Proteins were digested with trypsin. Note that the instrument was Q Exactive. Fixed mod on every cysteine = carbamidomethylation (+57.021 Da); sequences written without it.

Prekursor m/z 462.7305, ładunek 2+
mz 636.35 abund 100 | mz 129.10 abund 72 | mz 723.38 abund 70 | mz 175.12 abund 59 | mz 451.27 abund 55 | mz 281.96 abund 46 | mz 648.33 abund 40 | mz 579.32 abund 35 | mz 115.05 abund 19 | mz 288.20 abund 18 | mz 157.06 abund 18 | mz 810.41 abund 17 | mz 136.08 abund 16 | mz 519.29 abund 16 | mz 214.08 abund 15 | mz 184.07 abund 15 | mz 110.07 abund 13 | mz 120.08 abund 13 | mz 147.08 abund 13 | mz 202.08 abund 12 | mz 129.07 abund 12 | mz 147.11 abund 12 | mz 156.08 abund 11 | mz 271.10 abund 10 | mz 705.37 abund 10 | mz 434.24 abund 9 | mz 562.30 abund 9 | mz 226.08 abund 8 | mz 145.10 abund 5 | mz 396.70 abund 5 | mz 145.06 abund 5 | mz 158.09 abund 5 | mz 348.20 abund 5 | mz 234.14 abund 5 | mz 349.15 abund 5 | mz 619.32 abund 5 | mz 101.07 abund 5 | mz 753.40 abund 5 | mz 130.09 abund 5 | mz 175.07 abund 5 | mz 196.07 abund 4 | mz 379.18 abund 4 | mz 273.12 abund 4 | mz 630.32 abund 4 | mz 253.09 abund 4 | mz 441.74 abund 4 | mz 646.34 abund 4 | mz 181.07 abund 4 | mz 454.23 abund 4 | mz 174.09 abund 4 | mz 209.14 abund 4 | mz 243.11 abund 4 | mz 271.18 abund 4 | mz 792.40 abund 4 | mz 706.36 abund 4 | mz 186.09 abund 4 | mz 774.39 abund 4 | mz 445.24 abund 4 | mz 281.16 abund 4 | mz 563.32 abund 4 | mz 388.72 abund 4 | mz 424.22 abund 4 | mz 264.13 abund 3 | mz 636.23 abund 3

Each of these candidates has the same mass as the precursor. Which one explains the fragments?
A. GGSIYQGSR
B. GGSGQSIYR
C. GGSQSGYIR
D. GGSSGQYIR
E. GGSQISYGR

D fits best. b and y ions matched: 5 for A, 6 for B, 7 for C, 9 for D and 5 for E.

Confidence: 99%
Assignments:
175.12  y1 +R
288.20  y2 +I
451.27  y3 +Y
579.32  y4 +Q
636.35  y5 +G
723.38  y6 +S
810.41  y7 +S
115.05  b2 +GG
202.08  b3 +S
158.09  y1-NH3
271.18  y2-NH3
434.24  y3-NH3
562.30  y4-NH3
619.32  y5-NH3
705.37  y6-H2O
792.40  y7-H2O
396.70  y7-H2O 2+
184.07  b3-H2O
271.10  b4-H2O
174.09  a3
145.06  int GS
147.08  int SS-CO
157.06  int SS-H2O
175.07  int SS
186.09  int GQ
273.12  int SGQ
349.15  int GQY
101.07  Imm-Q
136.08  Imm-Y